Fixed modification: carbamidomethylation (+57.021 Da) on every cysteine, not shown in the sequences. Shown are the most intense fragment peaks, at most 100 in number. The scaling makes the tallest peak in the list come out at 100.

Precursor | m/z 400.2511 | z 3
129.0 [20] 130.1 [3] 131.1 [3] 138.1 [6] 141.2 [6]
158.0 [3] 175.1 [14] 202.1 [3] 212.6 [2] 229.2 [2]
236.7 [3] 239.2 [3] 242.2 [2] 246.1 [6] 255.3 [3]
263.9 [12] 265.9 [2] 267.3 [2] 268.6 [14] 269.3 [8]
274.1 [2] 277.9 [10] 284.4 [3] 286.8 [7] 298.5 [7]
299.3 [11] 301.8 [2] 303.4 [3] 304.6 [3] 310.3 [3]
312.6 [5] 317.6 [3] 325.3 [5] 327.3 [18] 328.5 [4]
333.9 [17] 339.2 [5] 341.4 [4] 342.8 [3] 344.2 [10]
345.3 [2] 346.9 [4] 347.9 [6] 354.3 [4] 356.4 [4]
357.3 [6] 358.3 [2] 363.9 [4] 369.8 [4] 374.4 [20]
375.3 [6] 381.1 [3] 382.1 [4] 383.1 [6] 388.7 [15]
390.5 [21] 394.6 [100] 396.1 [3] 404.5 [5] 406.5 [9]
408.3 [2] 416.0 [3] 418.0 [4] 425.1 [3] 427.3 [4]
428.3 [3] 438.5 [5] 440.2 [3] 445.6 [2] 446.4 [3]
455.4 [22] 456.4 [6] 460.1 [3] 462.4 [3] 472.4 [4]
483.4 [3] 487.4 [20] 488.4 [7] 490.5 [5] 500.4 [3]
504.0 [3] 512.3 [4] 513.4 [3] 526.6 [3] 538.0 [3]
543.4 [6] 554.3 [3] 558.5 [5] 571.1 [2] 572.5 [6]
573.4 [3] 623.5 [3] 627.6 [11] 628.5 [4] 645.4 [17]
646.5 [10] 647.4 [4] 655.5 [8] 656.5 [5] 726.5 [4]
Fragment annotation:
y1 175.1
b5++ 277.9
a3 299.3
b3 327.3
y3 374.4
y3 13C 375.3
p-H2O+++ 394.6
b4 455.4
b4 13C 456.4
y4 487.4
y4 13C 488.4
y6 645.4
Putative peptide: RGLKVSALQAR
Conf.: 0.99
Modified residues: none
Elemental formula: C51H95N19O14
Monoisotopic mass: 1197.7306 Da
Intensity explained: 36%
Protein match: Small ribosomal subunit protein uS5 (rpsE, A9W4S3)
Species: Methylorubrum extorquens
Residues whose order the peaks leave open: R1-L3, S6-A7, Q9-A10

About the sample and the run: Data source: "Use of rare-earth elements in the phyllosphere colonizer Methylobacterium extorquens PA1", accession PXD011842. Species sampled: Methylorubrum extorquens PA1. The sample: strain: PA1; material: bacterial cells. Cleavage enzyme: trypsin. MS/MS on Orbitrap Fusion, fragmentation by HCD. Fragments were measured at unit resolution, so match them within 0.5 m/z.